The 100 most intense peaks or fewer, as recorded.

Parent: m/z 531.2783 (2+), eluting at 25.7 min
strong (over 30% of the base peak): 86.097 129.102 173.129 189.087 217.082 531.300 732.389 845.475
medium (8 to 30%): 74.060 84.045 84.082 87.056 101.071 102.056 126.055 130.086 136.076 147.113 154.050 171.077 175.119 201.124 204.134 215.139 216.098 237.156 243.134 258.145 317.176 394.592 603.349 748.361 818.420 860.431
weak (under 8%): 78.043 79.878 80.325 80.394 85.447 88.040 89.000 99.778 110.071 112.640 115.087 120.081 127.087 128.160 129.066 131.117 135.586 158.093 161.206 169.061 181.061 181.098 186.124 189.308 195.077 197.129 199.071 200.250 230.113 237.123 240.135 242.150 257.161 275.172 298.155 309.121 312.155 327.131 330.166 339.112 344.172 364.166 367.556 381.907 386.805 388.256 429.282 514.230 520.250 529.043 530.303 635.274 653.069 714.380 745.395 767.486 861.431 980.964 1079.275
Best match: SEIESQIQK
Confidence in the match: 99%
PTMs: none
Chemical formula: C44H76N12O18
Calculated monoisotopic mass: 1060.5401 Da
Precursor mass error: +1.9 ppm
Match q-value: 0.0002
Observed mass: 1060.542 Da
Order not shown by the fragments: S1-E2, S5-Q6
Peak labels:
84.045 E-H2O immonium
84.082 K-NH3 immonium
86.097 L/I immonium
101.071 Q immonium
102.056 E immonium
129.102 y1-H2O
130.086 y1-NH3
147.113 y1
189.087 a2
199.071 b2-H2O
217.082 b2
257.161 y2-H2O
258.145 y2-NH3
275.172 y2
312.155 b3-H2O
330.166 b3
388.256 y3
603.349 y5
714.380 y6-H2O
732.389 y6
845.475 y7

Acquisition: The analysed material came from Schistosoma mansoni. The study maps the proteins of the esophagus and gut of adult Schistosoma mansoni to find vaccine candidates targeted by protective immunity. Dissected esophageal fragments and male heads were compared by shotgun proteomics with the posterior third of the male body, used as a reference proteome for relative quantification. Recorded for this sample: material: esophageal fragment; time: adult, 45 days after mouse infection. Protease: trypsin.